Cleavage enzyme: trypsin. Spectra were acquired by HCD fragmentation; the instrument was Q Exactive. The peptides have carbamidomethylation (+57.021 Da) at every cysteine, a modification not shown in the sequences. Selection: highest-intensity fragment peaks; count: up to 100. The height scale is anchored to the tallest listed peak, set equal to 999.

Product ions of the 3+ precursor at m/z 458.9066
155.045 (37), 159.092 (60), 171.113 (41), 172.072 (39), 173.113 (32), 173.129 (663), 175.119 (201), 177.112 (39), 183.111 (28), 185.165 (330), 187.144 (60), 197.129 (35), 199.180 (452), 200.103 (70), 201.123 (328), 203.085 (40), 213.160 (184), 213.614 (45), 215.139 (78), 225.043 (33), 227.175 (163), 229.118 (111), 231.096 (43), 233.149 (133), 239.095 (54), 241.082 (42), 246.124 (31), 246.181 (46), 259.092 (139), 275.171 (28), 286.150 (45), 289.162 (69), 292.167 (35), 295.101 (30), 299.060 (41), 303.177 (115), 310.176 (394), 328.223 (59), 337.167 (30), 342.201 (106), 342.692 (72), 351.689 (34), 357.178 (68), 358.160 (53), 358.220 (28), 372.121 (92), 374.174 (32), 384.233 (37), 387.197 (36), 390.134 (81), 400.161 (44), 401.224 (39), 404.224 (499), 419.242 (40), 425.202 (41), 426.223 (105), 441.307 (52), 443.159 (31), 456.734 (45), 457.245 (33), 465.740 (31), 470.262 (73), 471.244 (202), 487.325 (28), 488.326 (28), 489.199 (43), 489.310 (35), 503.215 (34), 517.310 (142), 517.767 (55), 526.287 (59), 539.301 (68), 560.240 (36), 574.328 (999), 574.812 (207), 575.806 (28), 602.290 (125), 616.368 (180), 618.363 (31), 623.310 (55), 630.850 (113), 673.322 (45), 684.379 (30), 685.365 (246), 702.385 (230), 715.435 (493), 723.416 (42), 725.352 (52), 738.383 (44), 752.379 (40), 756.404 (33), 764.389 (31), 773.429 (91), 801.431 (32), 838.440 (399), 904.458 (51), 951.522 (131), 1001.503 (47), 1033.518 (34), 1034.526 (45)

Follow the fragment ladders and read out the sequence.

The neutral mass calculated from the precursor m/z 458.9066 and charge 3+ is 1373.698 Da.

y series (read from the C-terminus; start 19.018, water plus a proton):
y1 175.119: +156.101 = R
y2 303.177: +128.058 = Q
y3 404.224: +101.047 = T
y4 517.310: +113.086 = L/I
y5 574.328: +57.018 = G
y6 702.385: +128.057 = Q
y7 773.429: +71.044 = A
y8 904.458: +131.029 = M
y9 1033.518: +129.060 = E
MH+ minus the last y ion: 341.19 = a gap, not read here

Here is the b series, read from the N-terminus and starting from a proton (1.007):
b2 213.160: +212.153 = maybe L/I + V; order not shown
b3 342.201: +129.041 = E
b4 471.244: +129.043 = E
b5 602.290: +131.046 = M
b6 673.322: +71.032 = A

These steps get as far as {212.153}EEMAQGLTQR, leaving the gaps open. L = Leu or Ile.

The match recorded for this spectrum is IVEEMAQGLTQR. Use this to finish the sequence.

IV weighs 212.152, for the gap of 212.153.
The whole peptide comes to 1373.697 Da, against 1373.698 measured.

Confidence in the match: 0.99
Peak labels:
* 175.12 = y1
* 185.17 = a2
* 213.16 = b2
* 286.15 = y2-NH3
* 303.18 = y2
* 342.20 = b3
* 342.69 = y6-H2O^2+
* 358.16 = int. VEE
* 372.12 = int. EEM-H2O
* 387.20 = y3-NH3
* 390.13 = int. EEM
* 404.22 = y3
* 471.24 = b4
* 489.20 = int. VEEM
* 517.31 = y4
* 574.33 = y5
* 602.29 = b5
* 673.32 = b6
* 684.38 = y6-H2O
* 685.37 = y6-NH3
* 702.39 = y6
* 756.40 = y7-NH3
* 773.43 = y7
* 904.46 = y8
* 1033.52 = y9